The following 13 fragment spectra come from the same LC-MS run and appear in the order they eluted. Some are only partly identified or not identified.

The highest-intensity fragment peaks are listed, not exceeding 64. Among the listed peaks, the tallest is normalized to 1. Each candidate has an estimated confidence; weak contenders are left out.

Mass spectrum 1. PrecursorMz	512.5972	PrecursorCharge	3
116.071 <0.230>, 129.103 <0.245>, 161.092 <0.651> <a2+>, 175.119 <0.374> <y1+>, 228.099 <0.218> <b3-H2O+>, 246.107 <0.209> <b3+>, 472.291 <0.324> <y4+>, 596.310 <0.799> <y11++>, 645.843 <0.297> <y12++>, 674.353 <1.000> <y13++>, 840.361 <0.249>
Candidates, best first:
* TSGVAVIEGNNPSLR and a sodium ion in place of a proton (+21.982 Da), position not fixed by the fragments 40%
Measured neutral mass: 1534.770 Da

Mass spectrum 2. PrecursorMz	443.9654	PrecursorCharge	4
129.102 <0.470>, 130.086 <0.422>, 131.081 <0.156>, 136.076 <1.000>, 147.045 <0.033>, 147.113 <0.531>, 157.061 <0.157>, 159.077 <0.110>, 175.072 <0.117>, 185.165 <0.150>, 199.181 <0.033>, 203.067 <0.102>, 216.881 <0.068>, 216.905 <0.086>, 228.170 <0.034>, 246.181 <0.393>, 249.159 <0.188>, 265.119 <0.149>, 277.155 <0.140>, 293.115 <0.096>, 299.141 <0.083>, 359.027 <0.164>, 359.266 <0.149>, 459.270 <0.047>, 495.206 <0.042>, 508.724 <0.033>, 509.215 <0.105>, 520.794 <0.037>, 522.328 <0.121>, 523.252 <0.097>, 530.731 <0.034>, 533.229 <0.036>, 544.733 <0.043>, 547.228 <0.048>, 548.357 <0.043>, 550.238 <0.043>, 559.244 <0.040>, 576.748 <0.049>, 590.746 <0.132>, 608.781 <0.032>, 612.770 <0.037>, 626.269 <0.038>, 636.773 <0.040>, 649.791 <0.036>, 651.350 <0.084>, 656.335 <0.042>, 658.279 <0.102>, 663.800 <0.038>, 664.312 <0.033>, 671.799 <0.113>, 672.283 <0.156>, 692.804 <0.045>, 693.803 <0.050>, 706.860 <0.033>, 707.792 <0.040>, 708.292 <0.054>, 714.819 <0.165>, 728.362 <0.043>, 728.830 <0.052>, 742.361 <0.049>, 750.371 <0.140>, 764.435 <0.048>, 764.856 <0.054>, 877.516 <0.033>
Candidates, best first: unknown
Measured neutral mass: 1771.832 Da

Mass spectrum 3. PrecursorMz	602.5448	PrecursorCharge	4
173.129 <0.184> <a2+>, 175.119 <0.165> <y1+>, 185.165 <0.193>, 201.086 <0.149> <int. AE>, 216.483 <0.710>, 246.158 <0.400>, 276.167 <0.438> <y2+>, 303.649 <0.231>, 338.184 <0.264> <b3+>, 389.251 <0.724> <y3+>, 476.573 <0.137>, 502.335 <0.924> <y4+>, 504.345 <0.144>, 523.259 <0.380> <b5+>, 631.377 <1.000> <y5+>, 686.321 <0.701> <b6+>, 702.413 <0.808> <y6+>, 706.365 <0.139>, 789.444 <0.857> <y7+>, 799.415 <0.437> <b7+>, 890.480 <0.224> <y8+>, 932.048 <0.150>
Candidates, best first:
* SLHNAYLKN[Deamidated]GEC[Carbamidomethyl]ETSAELLTR 85%
Bond coverage: 12 of 20; Measured neutral mass: 2406.150 Da

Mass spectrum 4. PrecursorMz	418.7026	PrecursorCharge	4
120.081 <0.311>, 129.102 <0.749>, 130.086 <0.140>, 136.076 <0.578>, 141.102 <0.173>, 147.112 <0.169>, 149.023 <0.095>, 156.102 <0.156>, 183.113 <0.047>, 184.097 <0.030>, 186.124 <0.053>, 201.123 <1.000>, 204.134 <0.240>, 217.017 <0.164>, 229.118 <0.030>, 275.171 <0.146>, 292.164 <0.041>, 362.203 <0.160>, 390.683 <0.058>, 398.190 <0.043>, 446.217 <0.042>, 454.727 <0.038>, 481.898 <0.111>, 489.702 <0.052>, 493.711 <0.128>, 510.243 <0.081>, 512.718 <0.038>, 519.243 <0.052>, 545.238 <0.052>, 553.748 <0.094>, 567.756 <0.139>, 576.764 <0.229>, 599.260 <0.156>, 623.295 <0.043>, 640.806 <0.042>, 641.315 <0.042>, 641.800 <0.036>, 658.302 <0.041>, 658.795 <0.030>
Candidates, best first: no confident match
Measured neutral mass: 1670.781 Da

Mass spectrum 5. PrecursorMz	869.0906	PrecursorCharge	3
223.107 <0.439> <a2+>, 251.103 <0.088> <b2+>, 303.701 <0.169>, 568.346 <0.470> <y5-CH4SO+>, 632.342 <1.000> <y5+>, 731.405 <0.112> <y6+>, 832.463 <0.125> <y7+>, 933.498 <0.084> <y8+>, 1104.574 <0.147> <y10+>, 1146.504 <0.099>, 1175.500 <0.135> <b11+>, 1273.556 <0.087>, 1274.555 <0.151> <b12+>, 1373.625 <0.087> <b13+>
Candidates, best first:
* SYN[Deamidated]DIAGHSTQVVQGNTTVPM[Oxidation]LQK 55%
* SYNDIAGHSTQ[Deamidated]VVQGNTTVPM[Oxidation]LQK 25%
The fragments leave the site open.
Measured neutral mass: 2604.250 Da

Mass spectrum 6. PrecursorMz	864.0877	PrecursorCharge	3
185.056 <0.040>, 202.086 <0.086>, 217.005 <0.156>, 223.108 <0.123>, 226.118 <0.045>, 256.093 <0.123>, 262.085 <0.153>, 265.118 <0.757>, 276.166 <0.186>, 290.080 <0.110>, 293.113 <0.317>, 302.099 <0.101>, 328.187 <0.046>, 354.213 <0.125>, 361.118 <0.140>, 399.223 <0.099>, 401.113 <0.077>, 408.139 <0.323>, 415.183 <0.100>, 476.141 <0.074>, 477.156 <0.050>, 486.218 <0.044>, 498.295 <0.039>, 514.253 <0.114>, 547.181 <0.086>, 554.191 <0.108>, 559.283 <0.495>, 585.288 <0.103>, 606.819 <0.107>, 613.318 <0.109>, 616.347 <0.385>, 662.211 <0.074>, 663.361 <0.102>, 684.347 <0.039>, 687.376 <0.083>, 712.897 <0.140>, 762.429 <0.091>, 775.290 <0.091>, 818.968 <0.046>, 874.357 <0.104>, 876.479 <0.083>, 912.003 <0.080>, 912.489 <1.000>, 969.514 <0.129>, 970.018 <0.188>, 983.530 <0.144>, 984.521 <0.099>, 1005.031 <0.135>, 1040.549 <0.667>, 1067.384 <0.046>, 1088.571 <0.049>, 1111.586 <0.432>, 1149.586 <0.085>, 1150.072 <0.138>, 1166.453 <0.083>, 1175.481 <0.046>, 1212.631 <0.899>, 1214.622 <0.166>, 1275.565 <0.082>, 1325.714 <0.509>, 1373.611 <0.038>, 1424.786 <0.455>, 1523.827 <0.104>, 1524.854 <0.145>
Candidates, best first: unassigned
Measured neutral mass: 2589.241 Da

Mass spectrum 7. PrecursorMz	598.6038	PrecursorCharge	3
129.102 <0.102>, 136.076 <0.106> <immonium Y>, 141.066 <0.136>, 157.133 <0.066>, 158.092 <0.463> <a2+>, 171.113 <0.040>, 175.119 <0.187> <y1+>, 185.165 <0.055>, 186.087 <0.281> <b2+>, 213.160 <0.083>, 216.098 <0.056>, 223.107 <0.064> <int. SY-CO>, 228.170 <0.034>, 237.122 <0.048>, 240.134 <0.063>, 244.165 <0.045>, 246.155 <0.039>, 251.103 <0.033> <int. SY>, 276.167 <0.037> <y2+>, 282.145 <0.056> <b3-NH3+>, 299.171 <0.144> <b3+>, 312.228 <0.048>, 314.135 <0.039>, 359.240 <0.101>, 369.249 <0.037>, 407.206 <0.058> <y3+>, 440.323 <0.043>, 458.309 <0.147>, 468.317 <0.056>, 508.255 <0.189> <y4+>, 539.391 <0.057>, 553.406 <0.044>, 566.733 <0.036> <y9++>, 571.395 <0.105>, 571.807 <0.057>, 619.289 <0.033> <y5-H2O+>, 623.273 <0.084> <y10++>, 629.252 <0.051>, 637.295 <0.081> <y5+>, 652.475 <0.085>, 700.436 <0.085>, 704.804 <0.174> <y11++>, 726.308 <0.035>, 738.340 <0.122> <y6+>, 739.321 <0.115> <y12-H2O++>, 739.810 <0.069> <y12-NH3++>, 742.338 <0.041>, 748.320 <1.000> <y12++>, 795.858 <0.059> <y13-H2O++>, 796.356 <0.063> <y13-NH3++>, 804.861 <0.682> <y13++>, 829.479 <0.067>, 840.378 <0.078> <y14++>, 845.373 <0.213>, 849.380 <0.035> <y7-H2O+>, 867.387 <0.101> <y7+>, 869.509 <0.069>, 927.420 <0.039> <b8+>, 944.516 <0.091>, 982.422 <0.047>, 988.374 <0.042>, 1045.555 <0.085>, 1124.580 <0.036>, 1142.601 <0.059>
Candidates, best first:
* NAISYLQDETETMTR plus a sodium ion in place of a proton (+21.982 Da), site not determined 90%
Measured neutral mass: 1792.790 Da

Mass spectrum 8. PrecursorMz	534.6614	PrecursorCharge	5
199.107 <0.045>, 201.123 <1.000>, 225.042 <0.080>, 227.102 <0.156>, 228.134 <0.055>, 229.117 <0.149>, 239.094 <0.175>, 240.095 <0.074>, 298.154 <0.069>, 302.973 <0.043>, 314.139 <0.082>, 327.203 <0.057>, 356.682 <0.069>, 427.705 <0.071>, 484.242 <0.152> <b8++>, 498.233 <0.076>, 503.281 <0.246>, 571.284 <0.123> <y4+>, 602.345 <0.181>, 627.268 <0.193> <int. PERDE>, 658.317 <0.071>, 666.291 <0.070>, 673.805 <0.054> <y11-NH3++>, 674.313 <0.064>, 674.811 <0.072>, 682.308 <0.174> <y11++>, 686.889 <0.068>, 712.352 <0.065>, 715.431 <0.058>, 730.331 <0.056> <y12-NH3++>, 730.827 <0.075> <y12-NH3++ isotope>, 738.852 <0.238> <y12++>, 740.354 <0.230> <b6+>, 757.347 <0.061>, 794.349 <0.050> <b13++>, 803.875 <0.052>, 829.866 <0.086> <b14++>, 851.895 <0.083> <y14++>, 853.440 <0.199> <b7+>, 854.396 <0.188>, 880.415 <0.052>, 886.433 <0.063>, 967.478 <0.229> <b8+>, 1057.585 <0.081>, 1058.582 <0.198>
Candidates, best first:
* LPERDEINPEINEALVVEFYNK plus a calcium ion in place of two protons (+37.947 Da), site not determined 40%
Measured neutral mass: 2668.271 Da

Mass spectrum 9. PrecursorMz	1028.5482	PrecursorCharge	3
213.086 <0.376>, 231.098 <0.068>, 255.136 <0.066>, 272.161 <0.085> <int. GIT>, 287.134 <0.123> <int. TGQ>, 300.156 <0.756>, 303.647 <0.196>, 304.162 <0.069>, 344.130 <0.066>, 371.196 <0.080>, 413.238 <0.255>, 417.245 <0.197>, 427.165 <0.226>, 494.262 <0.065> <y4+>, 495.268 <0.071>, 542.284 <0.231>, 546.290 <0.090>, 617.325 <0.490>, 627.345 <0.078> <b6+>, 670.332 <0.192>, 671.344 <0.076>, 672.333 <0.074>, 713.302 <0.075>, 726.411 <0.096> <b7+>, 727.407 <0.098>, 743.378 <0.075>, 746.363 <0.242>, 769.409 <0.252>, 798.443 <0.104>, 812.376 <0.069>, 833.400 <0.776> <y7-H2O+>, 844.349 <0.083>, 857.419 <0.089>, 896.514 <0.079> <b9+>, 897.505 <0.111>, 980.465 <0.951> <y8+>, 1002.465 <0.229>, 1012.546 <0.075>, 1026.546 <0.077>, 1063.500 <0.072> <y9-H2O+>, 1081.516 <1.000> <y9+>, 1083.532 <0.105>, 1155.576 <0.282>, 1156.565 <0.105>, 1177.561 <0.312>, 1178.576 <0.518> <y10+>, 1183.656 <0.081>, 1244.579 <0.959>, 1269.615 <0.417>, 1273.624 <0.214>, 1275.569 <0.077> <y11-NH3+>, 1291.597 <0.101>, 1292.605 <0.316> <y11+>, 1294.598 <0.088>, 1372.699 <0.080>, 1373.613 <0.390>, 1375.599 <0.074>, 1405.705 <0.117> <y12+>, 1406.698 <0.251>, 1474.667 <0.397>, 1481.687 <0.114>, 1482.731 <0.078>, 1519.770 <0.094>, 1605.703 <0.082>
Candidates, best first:
* VKNGDIVAVNGITGQVIINPTEDQ[Deamidated]IAEFK 30%
Measured neutral mass: 3082.623 Da

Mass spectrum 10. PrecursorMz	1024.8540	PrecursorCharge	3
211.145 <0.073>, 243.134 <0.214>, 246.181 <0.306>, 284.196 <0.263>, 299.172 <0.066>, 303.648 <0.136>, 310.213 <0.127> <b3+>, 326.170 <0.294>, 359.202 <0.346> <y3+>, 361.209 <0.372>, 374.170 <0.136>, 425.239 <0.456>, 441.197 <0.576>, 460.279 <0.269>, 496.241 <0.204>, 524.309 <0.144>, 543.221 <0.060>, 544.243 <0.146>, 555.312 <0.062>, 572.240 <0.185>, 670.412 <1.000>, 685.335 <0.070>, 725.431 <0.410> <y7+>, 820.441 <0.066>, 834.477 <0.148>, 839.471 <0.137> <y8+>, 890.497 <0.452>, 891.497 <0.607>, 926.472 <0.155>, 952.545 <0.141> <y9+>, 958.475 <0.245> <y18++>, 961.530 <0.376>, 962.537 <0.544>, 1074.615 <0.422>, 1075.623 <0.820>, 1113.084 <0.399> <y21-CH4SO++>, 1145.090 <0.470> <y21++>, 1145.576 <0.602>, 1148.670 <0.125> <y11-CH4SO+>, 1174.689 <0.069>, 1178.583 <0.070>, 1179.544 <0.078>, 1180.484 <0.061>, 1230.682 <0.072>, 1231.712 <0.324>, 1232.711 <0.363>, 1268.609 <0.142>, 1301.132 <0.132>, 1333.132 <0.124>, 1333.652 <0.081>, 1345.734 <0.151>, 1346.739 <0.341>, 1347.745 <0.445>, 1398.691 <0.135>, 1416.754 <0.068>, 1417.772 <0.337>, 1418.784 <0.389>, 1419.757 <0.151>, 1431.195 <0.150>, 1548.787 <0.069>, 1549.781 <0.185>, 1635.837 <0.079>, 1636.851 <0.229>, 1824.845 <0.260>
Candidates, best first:
* IVPVEDMPYLPDGTPVDIM[Oxidation]LNPLGVPSR, carrying a sodium ion in place of a proton (+21.982 Da) at an undetermined site 40%
Measured neutral mass: 3071.540 Da

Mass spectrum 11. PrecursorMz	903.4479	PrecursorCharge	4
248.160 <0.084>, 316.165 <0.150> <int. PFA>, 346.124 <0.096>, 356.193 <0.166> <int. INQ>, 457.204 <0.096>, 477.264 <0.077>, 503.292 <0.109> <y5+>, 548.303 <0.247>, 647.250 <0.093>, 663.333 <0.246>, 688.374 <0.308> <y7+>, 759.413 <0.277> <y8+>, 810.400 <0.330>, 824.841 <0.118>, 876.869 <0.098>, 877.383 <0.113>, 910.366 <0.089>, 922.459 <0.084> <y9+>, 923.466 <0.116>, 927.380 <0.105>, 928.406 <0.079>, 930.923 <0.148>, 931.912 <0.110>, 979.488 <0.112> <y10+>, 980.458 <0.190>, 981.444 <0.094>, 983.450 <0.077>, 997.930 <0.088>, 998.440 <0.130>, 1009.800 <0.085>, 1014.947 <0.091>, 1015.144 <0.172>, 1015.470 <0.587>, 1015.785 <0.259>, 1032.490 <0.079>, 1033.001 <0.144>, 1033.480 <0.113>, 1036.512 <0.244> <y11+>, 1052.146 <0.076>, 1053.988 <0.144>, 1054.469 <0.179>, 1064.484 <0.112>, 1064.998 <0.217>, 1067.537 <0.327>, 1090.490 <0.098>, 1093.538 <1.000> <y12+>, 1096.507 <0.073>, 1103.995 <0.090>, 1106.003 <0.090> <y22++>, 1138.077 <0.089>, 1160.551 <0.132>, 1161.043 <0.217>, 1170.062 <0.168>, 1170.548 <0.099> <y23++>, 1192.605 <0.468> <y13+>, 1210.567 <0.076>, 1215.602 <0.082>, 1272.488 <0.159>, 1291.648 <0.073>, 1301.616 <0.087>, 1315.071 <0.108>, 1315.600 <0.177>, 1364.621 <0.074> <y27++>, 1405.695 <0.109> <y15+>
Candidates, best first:
* LVINQPFAVTSTEGSYDVFVNVVGGGYAGQSGAIR with a potassium ion in place of a proton (+37.956 Da) (unlocalised) 40%
Measured neutral mass: 3609.762 Da

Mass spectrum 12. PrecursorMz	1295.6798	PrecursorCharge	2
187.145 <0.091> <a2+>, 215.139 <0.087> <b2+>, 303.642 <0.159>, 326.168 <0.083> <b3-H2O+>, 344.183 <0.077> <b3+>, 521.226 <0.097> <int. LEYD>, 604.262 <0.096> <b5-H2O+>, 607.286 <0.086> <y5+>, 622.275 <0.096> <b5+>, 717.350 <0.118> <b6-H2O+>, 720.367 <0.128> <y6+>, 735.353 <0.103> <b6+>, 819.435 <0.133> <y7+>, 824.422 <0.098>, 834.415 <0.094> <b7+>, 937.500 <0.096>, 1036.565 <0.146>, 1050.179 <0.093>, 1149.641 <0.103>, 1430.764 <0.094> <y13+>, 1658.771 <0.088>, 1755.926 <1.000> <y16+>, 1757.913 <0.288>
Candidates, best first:
* TLEYDLVPLDLGDNVIVIMNTNK picked at isotope +1 90%
Bond coverage: 9 of 22; Measured neutral mass: 2589.345 Da (M+1 peak)

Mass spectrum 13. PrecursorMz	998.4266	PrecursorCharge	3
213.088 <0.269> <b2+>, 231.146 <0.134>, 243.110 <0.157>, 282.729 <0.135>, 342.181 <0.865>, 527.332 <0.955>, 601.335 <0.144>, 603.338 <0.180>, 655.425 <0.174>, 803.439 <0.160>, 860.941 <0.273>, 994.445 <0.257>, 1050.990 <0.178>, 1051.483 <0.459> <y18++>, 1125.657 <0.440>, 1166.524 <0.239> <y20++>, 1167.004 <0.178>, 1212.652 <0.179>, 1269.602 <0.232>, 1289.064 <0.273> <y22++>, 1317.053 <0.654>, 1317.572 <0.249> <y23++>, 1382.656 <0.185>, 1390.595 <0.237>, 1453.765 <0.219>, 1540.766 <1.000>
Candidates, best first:
* DPFGNMDDIFNQLMGNMGGYN[Deamidated]SENRR 10%
* DPFGNMDDIFNQLMGN[Deamidated]MGGYNSENRR 10%
* DPFGNMDDIFN[Deamidated]QLMGNMGGYNSENRR 10%
* DPFGNMDDIFNQLMGNMGGYNSEN[Deamidated]RR 10%
The fragments leave the site open.
Measured neutral mass: 2992.258 Da

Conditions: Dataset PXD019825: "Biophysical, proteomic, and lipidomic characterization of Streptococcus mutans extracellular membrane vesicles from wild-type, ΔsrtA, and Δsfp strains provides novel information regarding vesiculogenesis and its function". Sampled organism(s): Streptococcus mutans serotype C. The sample: material: cytoplasmic membrane; medium: Terleckyj defined medium; genotype: sfp deletion. enzyme=trypsin. The instrument in this experiment was Q Exactive HF.